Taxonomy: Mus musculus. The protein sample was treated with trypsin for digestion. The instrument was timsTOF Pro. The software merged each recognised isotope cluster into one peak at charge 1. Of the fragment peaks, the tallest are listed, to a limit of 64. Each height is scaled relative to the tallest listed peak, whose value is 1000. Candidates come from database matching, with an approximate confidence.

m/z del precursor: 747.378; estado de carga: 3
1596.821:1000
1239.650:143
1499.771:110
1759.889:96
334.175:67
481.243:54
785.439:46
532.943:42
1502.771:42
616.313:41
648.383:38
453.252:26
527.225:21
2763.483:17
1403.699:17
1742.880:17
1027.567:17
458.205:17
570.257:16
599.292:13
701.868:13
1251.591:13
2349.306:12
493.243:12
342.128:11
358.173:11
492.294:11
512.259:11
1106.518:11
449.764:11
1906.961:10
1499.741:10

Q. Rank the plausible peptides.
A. SVFFYPPYPDEIHGVFAVR
Confidence: very high, 99%

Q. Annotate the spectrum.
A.
mz,ion
1596.821,y14
1239.650,y11
1499.771,y13
1759.889,y15
334.175,b3
481.243,b4
785.439,y7
648.383,y6
453.252,a4
1742.880,y15-NH3
1027.567,y9
458.205,int. FFY
570.257,int. PPYPD
701.868,y12++
342.128,int. PDE
492.294,y4
449.764,y8++
1906.961,y16

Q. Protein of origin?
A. Arylsulfatase A (Arsa, P50428), residues 371 to 389.

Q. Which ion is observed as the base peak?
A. Peak m/z 1596.821 -> y14: the last 14 residues (PPYPDEIHGVFAVR), charge 1+.